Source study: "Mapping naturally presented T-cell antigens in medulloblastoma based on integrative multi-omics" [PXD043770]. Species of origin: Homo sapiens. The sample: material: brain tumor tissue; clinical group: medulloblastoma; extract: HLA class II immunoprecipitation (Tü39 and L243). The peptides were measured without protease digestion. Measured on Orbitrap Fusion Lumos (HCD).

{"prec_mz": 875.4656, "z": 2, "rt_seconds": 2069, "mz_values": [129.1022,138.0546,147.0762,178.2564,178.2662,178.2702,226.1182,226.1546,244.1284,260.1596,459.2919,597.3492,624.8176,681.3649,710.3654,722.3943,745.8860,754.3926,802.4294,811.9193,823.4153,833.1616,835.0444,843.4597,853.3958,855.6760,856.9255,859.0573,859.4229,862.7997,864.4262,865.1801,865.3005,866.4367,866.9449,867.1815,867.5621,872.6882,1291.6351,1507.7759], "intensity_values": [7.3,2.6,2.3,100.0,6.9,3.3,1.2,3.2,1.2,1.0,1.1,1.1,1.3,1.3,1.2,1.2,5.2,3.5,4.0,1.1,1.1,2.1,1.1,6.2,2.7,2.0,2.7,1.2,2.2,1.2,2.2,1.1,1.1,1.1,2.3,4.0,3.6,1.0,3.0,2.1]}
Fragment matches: 147.0762 -> y1, 260.1596 -> y2, 459.2919 -> y4, 1507.7759 -> y13, 754.3926 -> y13^2, 1291.6351 -> b11, 710.3654 -> b12^2, 745.8860 -> b13^2, 802.4294 -> b14^2, 722.3943 -> y13-CH4SO^2, 226.1182 -> b2-NH3, 597.3492 -> b5-H2O, 843.4597 -> prec-CH4SO^2, 866.9449 -> prec-NH3^2
Best match: KNPKFM(+15.99)ETVAEKALQ (confidence 90%)
PTMs: oxidation on M6 | Elemental formula: C77H128N20O24S | Theoretical neutral mass: 1748.9131 Da | Mass error: +2.0 ppm | Intensity explained: 18% | Backbone bonds with an ion: 5 of 14 | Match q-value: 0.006 | Source protein: Clusterin (CLU, P10909) | Taxon: Homo sapiens | Neutral mass: 1748.917 Da | Order not fixed by the main ion series: K1-N2, P3-E11